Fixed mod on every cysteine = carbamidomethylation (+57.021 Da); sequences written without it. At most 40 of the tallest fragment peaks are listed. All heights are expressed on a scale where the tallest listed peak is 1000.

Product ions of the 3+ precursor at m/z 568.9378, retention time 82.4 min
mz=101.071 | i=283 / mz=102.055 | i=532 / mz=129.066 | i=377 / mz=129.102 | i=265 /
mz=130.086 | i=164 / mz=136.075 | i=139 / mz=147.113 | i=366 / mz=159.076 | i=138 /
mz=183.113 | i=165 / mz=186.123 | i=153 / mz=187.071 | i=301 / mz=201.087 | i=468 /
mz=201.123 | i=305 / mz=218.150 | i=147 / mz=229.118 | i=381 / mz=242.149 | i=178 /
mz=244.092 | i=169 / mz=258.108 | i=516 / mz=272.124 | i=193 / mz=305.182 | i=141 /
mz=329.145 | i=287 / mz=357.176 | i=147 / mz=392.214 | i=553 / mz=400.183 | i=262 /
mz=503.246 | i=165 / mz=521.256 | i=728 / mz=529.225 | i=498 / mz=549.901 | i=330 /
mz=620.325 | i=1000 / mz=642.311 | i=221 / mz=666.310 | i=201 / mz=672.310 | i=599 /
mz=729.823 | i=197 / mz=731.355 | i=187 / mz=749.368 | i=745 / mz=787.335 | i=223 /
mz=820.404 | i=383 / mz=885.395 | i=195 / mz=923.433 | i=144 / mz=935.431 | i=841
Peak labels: y1 +K at 147.113, y2 +A at 218.150, y3 +S at 305.182, y4 +S at 392.214, y5 +E at 521.256, y6 +V at 620.325, y7 +E at 749.368, y8 +A at 820.404, y9 +D at 935.431, b2 +AG at 129.066, b3 +E at 258.108, b4 +A at 329.145, b5 +A at 400.183, b6 +E at 529.225, b7 +L at 642.311, b9 +QD at 885.395, y1-H2O at 129.102, y1-NH3 at 130.086, y2-NH3 at 201.123, y5-H2O at 503.246, y7-H2O at 731.355, a2 at 101.071, internal SA at 159.076, internal GE at 187.071, internal EA at 201.087, internal EV at 229.118, internal LQ at 242.149, internal QD at 244.092, internal EAA at 272.124, internal LQD at 357.176, Imm-E at 102.055
Top hit: AGEAAELQDAEVESSAK
Reliability: almost certain
PTMs: none; Chemical formula: C69H113N19O31; Theoretical neutral mass: 1703.7850 Da; Error: +3.9 ppm; Explained intensity: 84%; Bonds covered: 15 of 16; Order not fixed by the main ion series: A1-G2

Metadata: The sample was obtained from Homo sapiens. Sample details: material: colorectal tissue, microdissected cells (FFPE); clinical group: cancer. The sample was digested using trypsin. The spectra were recorded with HCD fragmentation.